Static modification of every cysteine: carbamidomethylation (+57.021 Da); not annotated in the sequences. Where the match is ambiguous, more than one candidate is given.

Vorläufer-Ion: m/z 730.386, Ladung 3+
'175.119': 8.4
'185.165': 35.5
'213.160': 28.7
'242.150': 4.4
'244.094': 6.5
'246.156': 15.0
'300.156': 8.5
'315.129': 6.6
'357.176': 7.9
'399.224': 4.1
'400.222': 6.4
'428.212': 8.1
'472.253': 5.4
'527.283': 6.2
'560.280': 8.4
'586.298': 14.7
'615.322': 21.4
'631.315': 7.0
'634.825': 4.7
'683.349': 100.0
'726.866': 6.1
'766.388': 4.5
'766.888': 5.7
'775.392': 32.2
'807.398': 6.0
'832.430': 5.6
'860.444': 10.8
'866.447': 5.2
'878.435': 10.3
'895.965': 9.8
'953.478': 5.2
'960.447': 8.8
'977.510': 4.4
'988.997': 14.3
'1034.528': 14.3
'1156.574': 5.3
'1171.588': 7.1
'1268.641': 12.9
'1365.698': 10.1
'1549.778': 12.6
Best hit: VLADAGLPSPPHGVATSFPEAR, probability 0.99
Calculated monoisotopic mass: 2188.1277 Da; Intensity explained: 85%; Bond coverage: 17 of 21; Protein match: Carbamoyl phosphate synthase large chain (carB, Q0RF81); Protein positions: 674-695; Species: Frankia alni; Neutral mass: 2188.136 Da
Identified fragments:
ion	m/z
y1	175.119
a2	185.165
b2	213.160
AGL internal	242.150
DAG internal	244.094
y2	246.156
LAD internal	300.156
ADAG internal	315.129
DAGL internal	357.176
b4	399.224
y4	472.253
b6	527.283
y11++	586.298
y12++	634.825
y13++	683.349
y14++	726.866
y15-H2O++	766.388
y15-H2O++ isotope	766.888
y15++	775.392
y7	807.398
y17++	860.444
y8	878.435
y18++	895.965
y19++	953.478
y9	977.510
y20++	988.997
y10	1034.528
y11	1171.588
y12	1268.641
y13	1365.698
y15	1549.778

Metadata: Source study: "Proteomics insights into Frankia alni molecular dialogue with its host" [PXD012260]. Species of origin: Frankia alni ACN14a. Sample details: strain: ACN14a. Peptides were produced with trypsin as the protease. The experiment used Q Exactive as its mass spectrometer.